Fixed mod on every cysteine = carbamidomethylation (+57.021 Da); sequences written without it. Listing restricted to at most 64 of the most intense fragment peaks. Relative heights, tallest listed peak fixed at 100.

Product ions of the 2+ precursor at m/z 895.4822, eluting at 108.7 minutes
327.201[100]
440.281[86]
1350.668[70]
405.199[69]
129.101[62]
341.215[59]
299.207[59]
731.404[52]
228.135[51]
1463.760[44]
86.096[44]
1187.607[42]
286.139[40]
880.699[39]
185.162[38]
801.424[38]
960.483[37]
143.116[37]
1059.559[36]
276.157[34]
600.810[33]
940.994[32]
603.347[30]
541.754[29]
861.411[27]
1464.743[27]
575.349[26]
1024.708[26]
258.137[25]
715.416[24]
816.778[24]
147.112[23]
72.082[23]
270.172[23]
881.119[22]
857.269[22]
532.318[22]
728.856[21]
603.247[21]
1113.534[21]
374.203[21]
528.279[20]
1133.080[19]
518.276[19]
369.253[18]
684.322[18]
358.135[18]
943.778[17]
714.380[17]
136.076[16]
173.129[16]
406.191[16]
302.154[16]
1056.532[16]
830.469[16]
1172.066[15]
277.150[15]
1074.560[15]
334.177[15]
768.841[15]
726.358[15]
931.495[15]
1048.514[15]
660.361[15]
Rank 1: AVGVLYQVVDDILEEK
Estimated confidence: 99%
Runners-up: none
Modifications: none; Elemental formula: C81H132N18O27; Matched intensity: 55%; Cleavages seen: 11 of 15; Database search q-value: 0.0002; Protein match: Heterodimeric geranylgeranyl pyrophosphate synthase small subunit (L484_001146, W9RIP4); Residues whose order the peaks leave open: A1-G3, D10-I12
Assignments: 72.08 is immonium V, 86.10 is immonium L/I, 129.10 is y1-H2O, 136.08 is immonium Y, 143.12 is a2, 147.11 is y1, 228.14 is b3, 276.16 is y2, 277.15 is int(LY), 299.21 is a4, 327.20 is b4, 405.20 is y3, 440.28 is b5, 518.28 is y4, 575.35 is a6, 603.35 is b6, 714.38 is b7-NH3, 731.40 is b7, 801.42 is y14-H2O^2, 830.47 is b8, 861.41 is y7, 960.48 is y8, 1059.56 is y9, 1187.61 is y10, 1350.67 is y11, 1463.76 is y12

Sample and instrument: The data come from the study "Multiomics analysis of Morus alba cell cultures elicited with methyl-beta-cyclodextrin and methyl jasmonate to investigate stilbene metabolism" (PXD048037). The sample comes from Morus alba. Conditions of this sample: material: suspension culture cells; extract: total protein, phenol extraction, tryptic digest. Proteins were digested with trypsin. Peptides were fragmented with CID and the spectra were recorded on 6550 iFunnel Q-TOF LC/MS.